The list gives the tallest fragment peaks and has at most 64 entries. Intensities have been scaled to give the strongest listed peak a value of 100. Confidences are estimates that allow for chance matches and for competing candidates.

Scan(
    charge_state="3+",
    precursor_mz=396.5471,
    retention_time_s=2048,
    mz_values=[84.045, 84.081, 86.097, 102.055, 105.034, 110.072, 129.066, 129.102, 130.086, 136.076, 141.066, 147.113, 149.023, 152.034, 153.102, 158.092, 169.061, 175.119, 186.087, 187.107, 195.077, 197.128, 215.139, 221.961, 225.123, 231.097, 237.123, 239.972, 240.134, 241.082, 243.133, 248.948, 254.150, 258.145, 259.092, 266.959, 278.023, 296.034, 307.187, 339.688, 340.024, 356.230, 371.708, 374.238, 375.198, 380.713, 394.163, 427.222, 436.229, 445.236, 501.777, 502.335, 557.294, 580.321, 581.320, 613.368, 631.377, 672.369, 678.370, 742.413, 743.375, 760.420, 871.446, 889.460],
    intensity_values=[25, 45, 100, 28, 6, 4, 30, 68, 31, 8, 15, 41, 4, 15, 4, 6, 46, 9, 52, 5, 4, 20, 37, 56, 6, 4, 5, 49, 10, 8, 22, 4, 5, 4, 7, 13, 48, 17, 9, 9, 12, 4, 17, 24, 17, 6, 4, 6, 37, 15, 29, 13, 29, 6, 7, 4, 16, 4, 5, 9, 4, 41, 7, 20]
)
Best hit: GQLEEEKGGIK (prob. 99%)
Chemical formula: C50H86N14O19
Calculated monoisotopic mass: 1186.6194 Da
Precursor error: +0.1 ppm
Matched intensity: 67%
Cleavages seen: 7 of 10
Peaks accounted for: imm(E-H2O) at 84.045; imm(K-NH3) at 84.081; imm(L/I) at 86.097; imm(E) at 102.055; y1-H2O at 129.102; y1-NH3 at 130.086; y1 at 147.113; a2 at 158.092; b2-NH3 at 169.061; b2 at 186.087; LE-CO internal at 215.139; LE-H2O internal at 225.123; EE-CO internal at 231.097; EK-H2O internal at 240.134; EE-H2O internal at 241.082; LE internal at 243.133; EK internal at 258.145; EE internal at 259.092; y6-H2O(2+) at 307.187; y4-H2O at 356.230; y7-H2O(2+) at 371.708; y4 at 374.238; y7(2+) at 380.713; y8-H2O(2+) at 436.229; y8(2+) at 445.236; y9(2+) at 501.777; y5 at 502.335; y10-NH3(2+) at 557.294; y6-H2O at 613.368; y6 at 631.377; y7-H2O at 742.413; y7 at 760.420; y8-H2O at 871.446; y8 at 889.460

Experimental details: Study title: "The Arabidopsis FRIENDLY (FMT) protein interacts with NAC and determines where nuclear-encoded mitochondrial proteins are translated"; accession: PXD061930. The sample material stems from Arabidopsis thaliana. The study asks which proteins are near the Arabidopsis FRIENDLY (FMT) protein during translation, using TurboID proximity labelling. Seedlings expressing Turbo-FMT or the Turbo-YFP control were labelled with biotin, with or without prior cycloheximide to block translation. Biotinylated proteins were purified and identified by LC-MS/MS. Recorded for this sample: material: seedlings; time: 8 days growth, 6 h biotin labelling; medium: liquid medium; extract: streptavidin-purified biotinylated proteins, on-bead trypsin digest. Digest: trypsin. Recorded on Q Exactive Plus.